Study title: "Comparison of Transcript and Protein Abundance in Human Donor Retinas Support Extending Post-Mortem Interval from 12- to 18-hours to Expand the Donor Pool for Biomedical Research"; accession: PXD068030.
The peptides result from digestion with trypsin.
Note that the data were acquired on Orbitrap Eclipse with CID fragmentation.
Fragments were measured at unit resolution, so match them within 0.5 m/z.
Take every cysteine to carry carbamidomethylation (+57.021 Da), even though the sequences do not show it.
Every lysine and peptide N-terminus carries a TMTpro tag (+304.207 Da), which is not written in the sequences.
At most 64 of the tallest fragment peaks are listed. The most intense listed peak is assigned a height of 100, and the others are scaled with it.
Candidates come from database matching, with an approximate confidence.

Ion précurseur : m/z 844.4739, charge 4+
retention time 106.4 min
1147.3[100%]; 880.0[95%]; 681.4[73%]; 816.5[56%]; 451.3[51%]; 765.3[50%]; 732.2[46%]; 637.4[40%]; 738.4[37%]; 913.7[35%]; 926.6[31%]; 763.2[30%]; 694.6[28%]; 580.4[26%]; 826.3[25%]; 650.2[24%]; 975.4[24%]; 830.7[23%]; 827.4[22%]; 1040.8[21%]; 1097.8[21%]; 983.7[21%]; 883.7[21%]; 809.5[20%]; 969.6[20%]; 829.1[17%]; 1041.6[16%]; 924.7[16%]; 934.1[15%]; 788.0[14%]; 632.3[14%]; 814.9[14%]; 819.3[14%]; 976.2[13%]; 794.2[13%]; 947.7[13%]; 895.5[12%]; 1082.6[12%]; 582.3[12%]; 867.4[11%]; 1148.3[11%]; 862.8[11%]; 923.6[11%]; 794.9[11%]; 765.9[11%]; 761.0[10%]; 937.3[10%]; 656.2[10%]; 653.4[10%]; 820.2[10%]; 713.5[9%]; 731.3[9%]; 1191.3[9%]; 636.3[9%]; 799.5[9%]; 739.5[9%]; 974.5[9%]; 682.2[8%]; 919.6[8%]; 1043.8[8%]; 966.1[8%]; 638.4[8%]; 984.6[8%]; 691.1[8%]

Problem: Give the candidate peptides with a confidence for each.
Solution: {"SEEIKDTILQTVDLVSQETGEK": "almost certain"}

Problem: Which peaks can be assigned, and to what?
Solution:
ion	m/z
b15²⁺	1147.3
y1	451.3
y3	637.4
y4	738.4
b8²⁺	763.2
y2	580.4
b14²⁺	1097.8
b12²⁺	983.7
b10²⁺	883.7
b11²⁺	934.1
b3-H2O	632.3
y7	1082.6
y5	867.4
y4 M+1	739.5
y3 M+1	638.4

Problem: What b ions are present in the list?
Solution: b8, b10, b11, b12, b14 and b15.